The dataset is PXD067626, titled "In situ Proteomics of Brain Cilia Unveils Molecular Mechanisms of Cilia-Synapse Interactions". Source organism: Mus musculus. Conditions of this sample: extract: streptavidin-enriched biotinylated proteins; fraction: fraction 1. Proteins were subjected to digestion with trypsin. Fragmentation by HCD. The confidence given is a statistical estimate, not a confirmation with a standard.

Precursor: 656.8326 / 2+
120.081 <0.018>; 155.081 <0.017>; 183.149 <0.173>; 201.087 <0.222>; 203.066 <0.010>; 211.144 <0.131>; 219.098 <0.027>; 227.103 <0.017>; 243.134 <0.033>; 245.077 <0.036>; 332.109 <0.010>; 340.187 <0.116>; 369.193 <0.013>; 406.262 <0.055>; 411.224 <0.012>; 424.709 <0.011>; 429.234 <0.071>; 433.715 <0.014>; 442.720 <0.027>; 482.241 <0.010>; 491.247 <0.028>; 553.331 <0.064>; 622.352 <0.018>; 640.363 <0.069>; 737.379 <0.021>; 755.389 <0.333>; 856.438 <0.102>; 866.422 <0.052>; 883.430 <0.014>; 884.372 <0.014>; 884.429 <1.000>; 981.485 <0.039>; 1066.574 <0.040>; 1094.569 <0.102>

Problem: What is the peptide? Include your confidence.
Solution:
#1 (tmtpro)-TFSDEPLEA: confident, 99%

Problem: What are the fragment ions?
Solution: 219.098 -> y(2) +EA, 429.234 -> y(4) +PL, 406.262 -> b(1) +(tmtpro)-T, 553.331 -> b(2) +F, 640.363 -> b(3) +S, 755.389 -> b(4) +D, 884.429 -> b(5) +E, 981.485 -> b(6) +P, 1094.569 -> b(7) +L, 201.087 -> y(2)-H2O, 411.224 -> y(4)-H2O, 622.352 -> b(3)-H2O, 737.379 -> b(4)-H2O, 866.422 -> b(5)-H2O, 856.438 -> a(5), 1066.574 -> a(7), 183.149 -> PL-CO internal, 203.066 -> SD internal, 211.144 -> PL internal, 227.103 -> EP internal, 243.134 -> LE internal, 245.077 -> DE internal, 332.109 -> SDE internal, 340.187 -> EPL internal, 120.081 -> imm(F)

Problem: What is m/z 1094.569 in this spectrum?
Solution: You are looking at b(7) at m/z 1094.569, which corresponds to the first 7 residues (TFSDEPL), charge 1+.

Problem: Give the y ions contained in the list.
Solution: y2 and y4.